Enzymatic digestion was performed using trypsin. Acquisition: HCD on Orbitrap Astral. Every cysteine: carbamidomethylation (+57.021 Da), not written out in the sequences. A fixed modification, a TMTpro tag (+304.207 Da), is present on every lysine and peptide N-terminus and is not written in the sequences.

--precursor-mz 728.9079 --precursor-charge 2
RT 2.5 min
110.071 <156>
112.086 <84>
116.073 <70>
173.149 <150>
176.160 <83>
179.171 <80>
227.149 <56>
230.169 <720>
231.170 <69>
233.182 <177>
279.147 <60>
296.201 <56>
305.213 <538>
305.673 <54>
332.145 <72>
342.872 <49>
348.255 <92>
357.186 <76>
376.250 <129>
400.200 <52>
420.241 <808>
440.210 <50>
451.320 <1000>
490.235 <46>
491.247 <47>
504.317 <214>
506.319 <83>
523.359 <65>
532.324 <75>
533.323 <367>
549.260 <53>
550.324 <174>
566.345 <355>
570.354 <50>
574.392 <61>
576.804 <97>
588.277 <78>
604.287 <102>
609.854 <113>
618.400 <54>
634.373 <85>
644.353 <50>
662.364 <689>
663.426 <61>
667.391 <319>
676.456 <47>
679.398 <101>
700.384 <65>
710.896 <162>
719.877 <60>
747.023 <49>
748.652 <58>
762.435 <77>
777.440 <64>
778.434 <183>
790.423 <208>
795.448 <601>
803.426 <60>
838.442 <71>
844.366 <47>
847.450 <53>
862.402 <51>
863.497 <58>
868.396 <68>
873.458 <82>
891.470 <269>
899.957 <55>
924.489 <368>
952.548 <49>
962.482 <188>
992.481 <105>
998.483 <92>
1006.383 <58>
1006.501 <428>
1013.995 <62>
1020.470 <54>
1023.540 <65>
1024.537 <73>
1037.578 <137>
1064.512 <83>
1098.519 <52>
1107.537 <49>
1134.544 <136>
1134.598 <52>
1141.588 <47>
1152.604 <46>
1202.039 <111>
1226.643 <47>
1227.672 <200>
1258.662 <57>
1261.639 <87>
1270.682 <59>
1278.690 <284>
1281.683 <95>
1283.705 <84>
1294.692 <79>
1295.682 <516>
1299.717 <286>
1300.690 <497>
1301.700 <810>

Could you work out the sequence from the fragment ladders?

A neutral mass of 1455.801 Da follows from the precursor at m/z 728.9079 with charge 2+.

y ladder as read from the C-terminus, with water plus a proton (19.018) as the base:
y1 451.320: +432.302 = K(+304.21)
y2 566.345: +115.025 = D
y3 667.391: +101.046 = T
y4 795.448: +128.057 = Q
y5 924.489: +129.041 = E
y6 1037.578: +113.089 = L/I
From the last y ion to the intact peptide (MH+): 419.23 = D with the terminal +304.21

Stepping through the b ions from the N-terminus, beginning from a proton (1.007):
b1 420.241: +419.234 = D with the terminal +304.21
b2 533.323: +113.082 = L/I
b3 662.364: +129.041 = E
b4 790.423: +128.059 = Q
b5 891.470: +101.047 = T
b6 1006.501: +115.031 = D
Beyond the last b ion, up to the whole peptide (MH+, less water): 432.30 = K(+304.21)

Peptide matched to the spectrum: DLEQTDK, computed mass 1455.807 Da. Telling L from I takes more than these masses.

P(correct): 0.99
Assigned peaks:
305.213  whole tag
420.241  b1
451.320  y1
533.323  b2
566.345  y2
634.373  a3
644.353  b3-H2O
662.364  b3
667.391  y3
777.440  y4-H2O
778.434  y4-NH3
790.423  b4
795.448  y4
873.458  b5-H2O
891.470  b5
924.489  y5
1006.501  b6
1037.578  y6